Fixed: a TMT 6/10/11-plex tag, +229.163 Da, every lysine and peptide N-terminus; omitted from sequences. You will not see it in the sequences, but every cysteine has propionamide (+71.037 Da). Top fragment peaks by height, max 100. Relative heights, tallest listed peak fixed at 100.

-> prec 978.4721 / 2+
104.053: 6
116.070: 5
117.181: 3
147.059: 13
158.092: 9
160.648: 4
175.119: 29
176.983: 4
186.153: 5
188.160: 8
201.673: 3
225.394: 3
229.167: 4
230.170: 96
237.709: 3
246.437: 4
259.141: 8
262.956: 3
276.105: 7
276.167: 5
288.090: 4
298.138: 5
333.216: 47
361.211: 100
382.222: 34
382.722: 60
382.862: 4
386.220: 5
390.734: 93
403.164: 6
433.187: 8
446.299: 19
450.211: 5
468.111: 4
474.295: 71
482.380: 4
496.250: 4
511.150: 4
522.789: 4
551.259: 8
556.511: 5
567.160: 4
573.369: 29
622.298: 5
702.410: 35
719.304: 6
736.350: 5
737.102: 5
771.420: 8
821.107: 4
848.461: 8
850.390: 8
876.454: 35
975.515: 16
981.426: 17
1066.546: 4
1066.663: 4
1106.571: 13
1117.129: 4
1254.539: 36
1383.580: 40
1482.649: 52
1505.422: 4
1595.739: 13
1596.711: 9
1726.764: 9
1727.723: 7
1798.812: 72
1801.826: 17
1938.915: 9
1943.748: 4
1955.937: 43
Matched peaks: 104.053: M immonium, 158.092: y1-NH3, 175.119: y1, 230.170: whole tag, 259.141: y2-NH3, 276.167: y2, 333.216: a1, 361.211: b1, 403.164: int(VEC), 433.187: y3-NH3, 446.299: a2, 450.211: y3, 474.295: b2, 551.259: y4, 573.369: b3, 622.298: y5, 702.410: b4, 719.304: y6-NH3, 736.350: y6, 848.461: a5, 850.390: y7, 876.454: b5, 975.515: b6, 981.426: y8, 1106.571: b7, 1254.539: y10, 1383.580: y11, 1482.649: y12, 1595.739: y13, 1955.937: parent
Top candidate: MIVECVMNNATCTR
Probability: 0.99
Modified residues: only the fixed ones; Precursor error: -0.2 ppm; Share of listed intensity explained: 63%; Bond coverage: 13 of 13; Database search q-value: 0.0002; From protein: Fatty acid-binding protein 5 (Fabp5, Q05816); Protein's organism: Mus musculus

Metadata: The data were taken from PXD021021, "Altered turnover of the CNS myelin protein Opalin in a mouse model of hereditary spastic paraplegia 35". Material from Mus musculus was analysed. Recorded for this sample: material: brain myelin; mixed conditions: wild type and FA2H knockout at 6, 13 and 17 months. Enzyme: trypsin. Instrument for these spectra: LTQ Orbitrap Velos. Fragments with a clear isotope pattern were recalculated as singly charged ions.